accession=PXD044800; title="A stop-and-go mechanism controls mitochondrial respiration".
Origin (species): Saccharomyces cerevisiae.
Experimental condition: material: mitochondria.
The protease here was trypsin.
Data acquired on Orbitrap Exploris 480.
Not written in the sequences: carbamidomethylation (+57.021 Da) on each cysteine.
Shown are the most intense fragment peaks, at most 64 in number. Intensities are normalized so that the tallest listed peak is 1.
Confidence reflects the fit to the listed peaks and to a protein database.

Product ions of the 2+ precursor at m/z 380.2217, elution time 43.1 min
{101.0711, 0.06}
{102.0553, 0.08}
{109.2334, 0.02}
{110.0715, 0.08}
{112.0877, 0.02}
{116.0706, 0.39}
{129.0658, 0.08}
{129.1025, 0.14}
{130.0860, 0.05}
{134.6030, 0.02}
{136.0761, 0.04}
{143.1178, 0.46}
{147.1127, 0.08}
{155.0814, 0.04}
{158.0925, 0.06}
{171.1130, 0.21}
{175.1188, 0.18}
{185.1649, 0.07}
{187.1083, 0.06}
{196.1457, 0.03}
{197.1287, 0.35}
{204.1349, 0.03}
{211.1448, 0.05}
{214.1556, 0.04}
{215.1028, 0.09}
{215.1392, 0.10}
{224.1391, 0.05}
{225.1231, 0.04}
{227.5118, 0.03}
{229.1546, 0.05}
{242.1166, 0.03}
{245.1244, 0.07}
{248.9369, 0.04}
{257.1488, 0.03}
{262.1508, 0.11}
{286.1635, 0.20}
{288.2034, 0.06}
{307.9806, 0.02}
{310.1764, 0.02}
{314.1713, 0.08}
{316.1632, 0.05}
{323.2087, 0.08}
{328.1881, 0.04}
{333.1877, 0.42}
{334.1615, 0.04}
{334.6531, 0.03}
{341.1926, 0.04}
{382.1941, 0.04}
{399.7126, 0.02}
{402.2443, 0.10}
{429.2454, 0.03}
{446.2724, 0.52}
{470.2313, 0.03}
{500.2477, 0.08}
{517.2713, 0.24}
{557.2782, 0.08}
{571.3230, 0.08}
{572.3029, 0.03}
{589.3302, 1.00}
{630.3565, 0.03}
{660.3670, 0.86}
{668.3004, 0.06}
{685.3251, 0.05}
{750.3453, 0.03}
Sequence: VAE[Methyl]LASR, 90%
Mods: methylation on E3
Precursor error: +0.3 ppm
Bond coverage: 6 of 6
Fragment assignments: 589.33 (y5) | 660.37 (y6) | 446.27 (y4) | 143.12 (a2) | 333.19 (y3) | 171.11 (b2) | 286.16 (y5-H2O^2) | 175.12 (y1) | 262.15 (y2) | 215.10 (internal AE[Methyl]) | 571.32 (y5-H2O) | 314.17 (b3) | 245.12 (y2-NH3) | 158.09 (y1-NH3) | 187.11 (internal AE[Methyl]-CO) | 316.16 (y3-NH3) | 229.15 (internal E[Methyl]L-CO) | 328.19 (internal AE[Methyl]L) | 572.30 (y5-NH3) | 257.15 (internal E[Methyl]L) | 429.25 (y4-NH3) | 310.18 (internal AE[Methyl]L-H2O) | 112.09 (immonium R-NH3)